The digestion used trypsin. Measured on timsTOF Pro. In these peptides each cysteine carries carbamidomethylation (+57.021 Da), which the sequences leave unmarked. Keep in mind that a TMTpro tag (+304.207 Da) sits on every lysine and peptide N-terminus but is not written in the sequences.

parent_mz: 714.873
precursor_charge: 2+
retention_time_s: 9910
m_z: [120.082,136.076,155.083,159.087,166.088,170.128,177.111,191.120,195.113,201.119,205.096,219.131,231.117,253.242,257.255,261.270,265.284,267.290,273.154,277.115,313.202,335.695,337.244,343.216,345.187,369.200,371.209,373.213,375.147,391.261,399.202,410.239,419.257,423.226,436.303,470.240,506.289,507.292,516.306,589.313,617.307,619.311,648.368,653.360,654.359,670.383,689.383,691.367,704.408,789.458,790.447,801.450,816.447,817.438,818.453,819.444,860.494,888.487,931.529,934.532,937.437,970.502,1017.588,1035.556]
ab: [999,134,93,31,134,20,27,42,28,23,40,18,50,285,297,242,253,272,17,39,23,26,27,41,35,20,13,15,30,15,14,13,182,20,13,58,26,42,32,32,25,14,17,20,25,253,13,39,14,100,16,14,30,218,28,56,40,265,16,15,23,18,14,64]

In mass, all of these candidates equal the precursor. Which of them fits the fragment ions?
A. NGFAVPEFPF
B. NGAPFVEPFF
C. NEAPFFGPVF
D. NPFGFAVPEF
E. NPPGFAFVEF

Final answer: E, NPPGFAFVEF.

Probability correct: 99%
Peak labels: 120.082: immonium F, 155.083: PG internal, 166.088: y1, 195.113: PP internal, 205.096: GF internal, 277.115: y2-H2O, 391.261: a1, 399.202: PPGF internal, 419.257: b1, 470.240: PPGFA internal, 516.306: b2, 617.307: PPGFAF internal, 653.360: b4-NH3, 670.383: b4, 860.494: a6, 888.487: b6, 1035.556: b7